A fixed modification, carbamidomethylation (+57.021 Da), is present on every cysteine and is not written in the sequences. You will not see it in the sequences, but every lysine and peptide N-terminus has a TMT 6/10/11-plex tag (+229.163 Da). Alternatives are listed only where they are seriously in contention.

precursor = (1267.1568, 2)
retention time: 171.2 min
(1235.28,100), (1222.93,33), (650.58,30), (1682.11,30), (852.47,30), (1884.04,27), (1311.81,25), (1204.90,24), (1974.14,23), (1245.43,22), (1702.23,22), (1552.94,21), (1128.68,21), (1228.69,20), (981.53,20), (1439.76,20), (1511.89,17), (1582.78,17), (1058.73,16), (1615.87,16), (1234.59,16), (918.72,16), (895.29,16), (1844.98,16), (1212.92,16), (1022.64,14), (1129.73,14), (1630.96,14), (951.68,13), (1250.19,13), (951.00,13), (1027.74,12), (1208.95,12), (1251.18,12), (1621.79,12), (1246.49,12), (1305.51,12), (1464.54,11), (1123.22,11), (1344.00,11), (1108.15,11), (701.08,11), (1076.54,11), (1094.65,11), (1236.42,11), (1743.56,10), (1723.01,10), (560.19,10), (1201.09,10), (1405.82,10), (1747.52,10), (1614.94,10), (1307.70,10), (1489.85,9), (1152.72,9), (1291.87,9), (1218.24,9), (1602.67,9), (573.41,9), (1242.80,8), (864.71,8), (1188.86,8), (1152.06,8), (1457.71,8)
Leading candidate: EYQPFSLQCEAVYEALK
Match confidence: almost certain, 99%
Mods: only the fixed ones
Formula: C110[13C]8H179N23[15N]2O34S
Monoisotopic mass: 2532.2976 Da
Cleavages seen: 9 of 16
Source protein: Integrin alpha-5 (Itga5, P11688)
Protein's organism: Mus musculus
Measured neutral mass: 2532.299 Da
Order taken from the database: E1-Q3, P4-S6, C9-E10, A15-K17
Matched peaks: 852.47 (y(5)), 951.68 (y(6)), 1022.64 (y(7)), 1311.81 (y(9)), 1439.76 (y(10)), 1552.94 (y(11)), 1884.04 (y(14)), 650.58 (b(3)), 981.53 (b(6)), 1094.65 (b(7)), 1222.93 (b(8)), 1511.89 (b(10)), 1582.78 (b(11)), 1682.11 (b(12)), 1844.98 (b(13)), 1974.14 (b(14)), 1076.54 (b(7)-H2O)

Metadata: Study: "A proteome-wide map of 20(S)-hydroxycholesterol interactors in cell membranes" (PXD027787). The biological material was derived from Mus musculus. Proteolysis was carried out with trypsin. Fragmentation mode: CID. Fragments were measured at unit resolution, so match them within 0.5 m/z.